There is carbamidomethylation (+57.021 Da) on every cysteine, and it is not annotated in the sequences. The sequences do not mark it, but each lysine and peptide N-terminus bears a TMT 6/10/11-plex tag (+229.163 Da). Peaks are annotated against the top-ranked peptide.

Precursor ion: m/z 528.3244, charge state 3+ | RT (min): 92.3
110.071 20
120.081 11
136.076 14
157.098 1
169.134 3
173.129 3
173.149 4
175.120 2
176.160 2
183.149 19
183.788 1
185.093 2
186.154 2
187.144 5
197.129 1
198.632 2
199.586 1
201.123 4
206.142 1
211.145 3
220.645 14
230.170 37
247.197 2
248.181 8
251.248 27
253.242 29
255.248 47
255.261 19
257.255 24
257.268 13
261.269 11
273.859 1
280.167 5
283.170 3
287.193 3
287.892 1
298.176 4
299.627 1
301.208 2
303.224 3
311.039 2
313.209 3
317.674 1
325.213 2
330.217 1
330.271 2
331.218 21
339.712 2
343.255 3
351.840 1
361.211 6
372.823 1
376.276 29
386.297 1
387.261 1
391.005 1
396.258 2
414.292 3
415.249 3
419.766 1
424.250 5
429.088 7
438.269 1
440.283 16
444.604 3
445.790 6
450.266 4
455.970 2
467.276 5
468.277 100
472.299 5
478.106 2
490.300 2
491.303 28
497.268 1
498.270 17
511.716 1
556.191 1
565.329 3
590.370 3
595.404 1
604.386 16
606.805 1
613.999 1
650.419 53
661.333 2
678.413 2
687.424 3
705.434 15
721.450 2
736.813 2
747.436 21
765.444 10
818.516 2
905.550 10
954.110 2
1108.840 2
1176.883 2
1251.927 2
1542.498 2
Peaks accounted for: 376.28 -> y1 +K, 491.30 -> y2 +D, 604.39 -> y3 +L, 705.43 -> y4 +T, 818.52 -> y5 +L, 905.55 -> y6 +S, 331.22 -> b1 +T, 468.28 -> b2 +H, 565.33 -> b3 +P, 283.17 -> b3++, 678.41 -> b4 +I, 339.71 -> b4++, 765.44 -> b5 +S, 687.42 -> y4-H2O, 450.27 -> b2-H2O, 747.44 -> b5-H2O, 303.22 -> a1, 440.28 -> a2, 650.42 -> a4, 280.17 -> internal-PIS-H2O, 298.18 -> internal-PIS, 110.07 -> imm. H, 230.17 -> intact tag
Candidates, best first:
1) THPISLTLDK (99%)
PTMs: only the fixed ones
Explained intensity: 51%
Bonds covered: 9 of 9
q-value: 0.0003
Observed mass: 1581.951 Da
Order not fixed by the main ion series: none

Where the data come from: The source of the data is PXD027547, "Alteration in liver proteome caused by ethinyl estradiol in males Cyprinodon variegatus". The sample under study is from Cyprinodon variegatus. Conditions of this sample: run type: fraction series; material: liver; sex: male; TMT mix: 5 ethinyl estradiol 100 ng/L pools and 5 solvent control (DMSO) pools; time: 7 days exposure. Cleaved with trypsin. Spectra from LTQ Orbitrap Elite.